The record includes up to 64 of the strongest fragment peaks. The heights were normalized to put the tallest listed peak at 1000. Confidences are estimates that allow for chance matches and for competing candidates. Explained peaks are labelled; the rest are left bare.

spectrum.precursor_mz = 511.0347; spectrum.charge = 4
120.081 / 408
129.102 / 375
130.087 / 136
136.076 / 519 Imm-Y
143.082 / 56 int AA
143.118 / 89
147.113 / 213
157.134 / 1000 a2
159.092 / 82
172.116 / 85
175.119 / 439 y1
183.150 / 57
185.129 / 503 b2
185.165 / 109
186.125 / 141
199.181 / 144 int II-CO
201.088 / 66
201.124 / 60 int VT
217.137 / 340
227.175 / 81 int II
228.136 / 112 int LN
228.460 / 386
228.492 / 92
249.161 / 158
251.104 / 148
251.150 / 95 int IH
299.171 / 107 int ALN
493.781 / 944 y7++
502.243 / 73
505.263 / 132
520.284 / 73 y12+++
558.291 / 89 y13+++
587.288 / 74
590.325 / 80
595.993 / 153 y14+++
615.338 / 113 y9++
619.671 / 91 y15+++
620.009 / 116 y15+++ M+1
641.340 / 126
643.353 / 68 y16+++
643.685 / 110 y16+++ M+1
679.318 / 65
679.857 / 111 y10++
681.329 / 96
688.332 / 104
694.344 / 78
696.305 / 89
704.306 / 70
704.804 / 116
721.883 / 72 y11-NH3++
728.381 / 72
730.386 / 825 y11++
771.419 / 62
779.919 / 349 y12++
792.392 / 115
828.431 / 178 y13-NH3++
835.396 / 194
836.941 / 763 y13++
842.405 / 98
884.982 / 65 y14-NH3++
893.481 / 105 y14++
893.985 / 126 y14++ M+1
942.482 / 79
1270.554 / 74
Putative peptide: LAALNVTEKDYREIIHR, almost certain
Modifications: none
Molecular formula: C90H149N27O27
Calculated monoisotopic mass: 2040.1116 Da
Share of listed intensity explained: 61%
Protein: Small subunit processome component 20 homolog (UTP20, O75691)
Organism: Homo sapiens
Residues whose order the peaks leave open: K9-D10, Y11-H16

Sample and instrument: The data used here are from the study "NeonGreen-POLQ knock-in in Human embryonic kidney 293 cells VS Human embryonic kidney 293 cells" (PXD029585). Species of origin: Homo sapiens. Experimental condition: strain: HEK-293T; material: nuclear extract; extract: mNeonGreen-Trap immunoprecipitation. Cleaved with trypsin. Recorded with HCD fragmentation (instrument: Orbitrap Exploris 480).